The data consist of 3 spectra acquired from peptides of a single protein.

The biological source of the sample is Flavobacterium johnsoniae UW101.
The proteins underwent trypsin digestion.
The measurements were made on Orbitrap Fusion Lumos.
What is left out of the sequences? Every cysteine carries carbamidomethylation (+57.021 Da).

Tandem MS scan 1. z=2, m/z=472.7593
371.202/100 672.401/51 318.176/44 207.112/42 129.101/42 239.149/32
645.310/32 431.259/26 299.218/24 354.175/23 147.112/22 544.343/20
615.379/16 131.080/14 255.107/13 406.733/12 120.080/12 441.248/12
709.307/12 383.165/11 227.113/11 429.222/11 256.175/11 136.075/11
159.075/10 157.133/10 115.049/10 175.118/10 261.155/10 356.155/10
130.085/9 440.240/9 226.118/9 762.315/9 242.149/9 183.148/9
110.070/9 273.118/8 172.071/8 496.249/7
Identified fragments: 147.112 = y1 +K, 261.155 = y2 +N, 318.176 = y3 +G, 431.259 = y4 +I, 544.343 = y5 +L, 615.379 = y6 +A, 672.401 = y7 +G, 115.049 = b2 +GG, 172.071 = b3 +G, 273.118 = b4 +T, 129.101 = y1-H2O, 130.085 = y1-NH3, 406.733 = y9-H2O++, 255.107 = b4-H2O, 383.165 = b6-H2O, 496.249 = b7-H2O, 242.149 = int GAL
Matches:
- GGGTGALIGNK (99%)

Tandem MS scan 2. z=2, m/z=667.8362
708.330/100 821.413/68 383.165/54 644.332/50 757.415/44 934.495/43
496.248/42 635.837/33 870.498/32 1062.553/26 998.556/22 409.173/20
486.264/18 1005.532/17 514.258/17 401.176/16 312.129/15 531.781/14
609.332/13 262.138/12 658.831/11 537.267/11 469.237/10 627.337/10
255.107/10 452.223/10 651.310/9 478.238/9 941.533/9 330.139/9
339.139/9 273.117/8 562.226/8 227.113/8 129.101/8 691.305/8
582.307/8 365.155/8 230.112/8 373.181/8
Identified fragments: 262.138 = y2 +DK, 409.173 = y3 +M[+15.9949], 537.267 = y4 +K, 651.310 = y5 +N, 708.330 = y6 +G, 821.413 = y7 +I, 934.495 = y8 +L, 1005.532 = y9 +A, 1062.553 = y10 +G, 531.781 = y10++, 582.307 = y11++ +T, 273.117 = b4, 330.139 = b5 +G, 401.176 = b6 +A, 514.258 = b7 +L, 627.337 = b8 +I, 129.101 = y1-H2O, 644.332 = y6-CH4SO, 691.305 = y6-NH3, 757.415 = y7-CH4SO, 870.498 = y8-CH4SO, 941.533 = y9-CH4SO, 998.556 = y10-CH4SO, 255.107 = b4-H2O, 312.129 = b5-H2O, 383.165 = b6-H2O, 496.248 = b7-H2O, 609.332 = b8-H2O, 373.181 = a6, 486.264 = a7, 635.837 = parent-CH4SO++, 658.831 = parent-H2O++, 230.112 = int TGA
Matches:
- GGGTGALIGNKM[+15.9949]DK (99%)

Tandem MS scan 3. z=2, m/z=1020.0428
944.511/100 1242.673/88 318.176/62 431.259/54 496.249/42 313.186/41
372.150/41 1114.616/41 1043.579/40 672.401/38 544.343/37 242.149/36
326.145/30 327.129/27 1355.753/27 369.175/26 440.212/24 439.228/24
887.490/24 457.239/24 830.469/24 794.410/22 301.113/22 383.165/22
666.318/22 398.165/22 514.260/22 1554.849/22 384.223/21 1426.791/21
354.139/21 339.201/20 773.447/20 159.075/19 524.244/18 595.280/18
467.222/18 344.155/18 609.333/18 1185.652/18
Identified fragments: 318.176 = y3 +GNK, 431.259 = y4 +I, 544.343 = y5 +L, 672.401 = y7 +GA, 773.447 = y8 +T, 830.469 = y9 +G, 887.490 = y10 +G, 944.511 = y11 +G, 1043.579 = y12 +V, 1114.616 = y13 +A, 1185.652 = y14 +A, 1242.673 = y15 +G, 1355.753 = y16 +I, 1426.791 = y17 +A, 1554.849 = y19 +GA, 301.113 = b4, 372.150 = b5 +A, 354.139 = b5-H2O, 467.222 = b6-H2O, 524.244 = b7-H2O, 595.280 = b8-H2O, 666.318 = b9-H2O, 344.155 = a5, 159.075 = int GT, 242.149 = int ALG, 313.186 = int AALG
Matches:
- GGN[+0.9840]AALGAAIGAAVGGGTGALIGNK (95%)

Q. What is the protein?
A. OmpA/MotB domain protein (Fjoh_0258, A5FNC8).

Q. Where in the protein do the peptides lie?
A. GGNAALGAAIGAAVGGGTGALIGNK (56-80), GGGTGALIGNK (70-80), GGGTGALIGNKMDK (70-83).

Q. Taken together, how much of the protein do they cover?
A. 28 of 231 residues; coverage 12%.